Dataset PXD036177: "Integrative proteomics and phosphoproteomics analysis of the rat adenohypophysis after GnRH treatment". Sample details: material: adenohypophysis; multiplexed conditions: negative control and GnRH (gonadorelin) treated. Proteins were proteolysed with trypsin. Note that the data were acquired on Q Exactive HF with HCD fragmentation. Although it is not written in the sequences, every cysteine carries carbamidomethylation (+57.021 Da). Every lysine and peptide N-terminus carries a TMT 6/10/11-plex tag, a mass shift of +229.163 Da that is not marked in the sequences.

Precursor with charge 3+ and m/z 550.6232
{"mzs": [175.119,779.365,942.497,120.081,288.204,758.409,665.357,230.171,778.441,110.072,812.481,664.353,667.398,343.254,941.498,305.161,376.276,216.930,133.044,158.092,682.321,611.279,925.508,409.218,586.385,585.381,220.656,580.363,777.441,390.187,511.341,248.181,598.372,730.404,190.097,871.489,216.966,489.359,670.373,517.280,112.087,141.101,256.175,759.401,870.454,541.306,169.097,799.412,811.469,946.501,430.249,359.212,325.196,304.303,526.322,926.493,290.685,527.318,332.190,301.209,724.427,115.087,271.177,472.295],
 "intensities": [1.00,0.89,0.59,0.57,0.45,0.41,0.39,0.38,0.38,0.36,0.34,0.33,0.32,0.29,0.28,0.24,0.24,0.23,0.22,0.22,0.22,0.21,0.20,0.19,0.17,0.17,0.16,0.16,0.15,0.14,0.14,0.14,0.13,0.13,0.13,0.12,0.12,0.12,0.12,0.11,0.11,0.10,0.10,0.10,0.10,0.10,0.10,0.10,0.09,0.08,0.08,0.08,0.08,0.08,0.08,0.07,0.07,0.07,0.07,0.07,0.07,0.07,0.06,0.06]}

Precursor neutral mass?
1648.848 Da, where the mass equals 3 times (m/z − 1.00728).

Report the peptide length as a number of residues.
Peptide length = 13 residues.

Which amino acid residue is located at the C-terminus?
Arginine [R].

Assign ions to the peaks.
y1+: 175.119
y3+: 409.218
y5+: 611.279
y6+: 682.321
y7+: 779.365
y7++: 390.187
b1+: 343.254
b3+: 511.341
b4+: 598.372
b5+: 758.409
b6+: 871.489
y1-NH3+: 158.092
y2-NH3+: 305.161
b4-H2O+: 580.363
imm R-NH3: 112.087
imm F: 120.081
imm C(cam): 133.044
cleaved tag: 230.171

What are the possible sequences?
LPASCLPASDSFR
Confidence: 99%
Close rivals: none